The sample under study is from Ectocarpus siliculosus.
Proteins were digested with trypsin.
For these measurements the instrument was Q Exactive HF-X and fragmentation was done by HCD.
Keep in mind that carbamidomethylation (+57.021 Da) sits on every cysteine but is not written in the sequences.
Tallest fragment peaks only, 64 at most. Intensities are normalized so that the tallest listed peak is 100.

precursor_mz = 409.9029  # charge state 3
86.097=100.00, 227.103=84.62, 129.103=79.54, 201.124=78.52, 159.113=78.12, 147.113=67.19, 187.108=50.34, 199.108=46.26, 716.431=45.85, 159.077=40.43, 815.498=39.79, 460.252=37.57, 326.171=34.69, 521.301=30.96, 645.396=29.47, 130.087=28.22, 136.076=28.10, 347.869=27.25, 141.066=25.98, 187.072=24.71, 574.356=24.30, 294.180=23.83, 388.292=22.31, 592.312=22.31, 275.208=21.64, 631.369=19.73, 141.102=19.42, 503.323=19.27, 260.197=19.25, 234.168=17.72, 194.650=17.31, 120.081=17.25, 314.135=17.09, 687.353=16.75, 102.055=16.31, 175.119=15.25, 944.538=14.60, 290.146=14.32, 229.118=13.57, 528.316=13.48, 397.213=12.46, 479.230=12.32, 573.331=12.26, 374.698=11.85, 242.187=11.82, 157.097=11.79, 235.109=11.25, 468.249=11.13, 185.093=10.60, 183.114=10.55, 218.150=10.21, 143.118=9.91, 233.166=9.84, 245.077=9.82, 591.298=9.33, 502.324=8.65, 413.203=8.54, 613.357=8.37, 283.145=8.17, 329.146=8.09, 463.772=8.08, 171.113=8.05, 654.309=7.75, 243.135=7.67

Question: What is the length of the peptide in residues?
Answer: 12 amino acid residues.

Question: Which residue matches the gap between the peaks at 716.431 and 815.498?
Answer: Gap of 99.067 observed, consistent with residue mass 99.068 for valine (V).

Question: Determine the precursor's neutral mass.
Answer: M = (m/z − 1.00728) × 3 = 1226.687 Da.

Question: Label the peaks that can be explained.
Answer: y(1) at 147.113, y(2) at 275.208, y(3) at 388.292, y(3)^2+ at 194.650, y(4) at 503.323, y(5) at 574.356, y(6) at 645.396, y(7) at 716.431, y(8) at 815.498, y(9) at 944.538, y(10)^2+ at 521.301, y(10)^3+ at 347.869, b(2) at 187.108, b(4) at 413.203, y(1)-H2O at 129.103, y(1)-NH3 at 130.087, y(9)-H2O^2+ at 463.772, a(2) at 159.113, int. SPE at 314.135, int. PEV at 326.171, int. AAAD at 329.146, int. PEVAA at 468.249, imm L/I at 86.097, imm E at 102.055

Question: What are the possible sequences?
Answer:
* VSPEVAAADLKK (confidence 99%)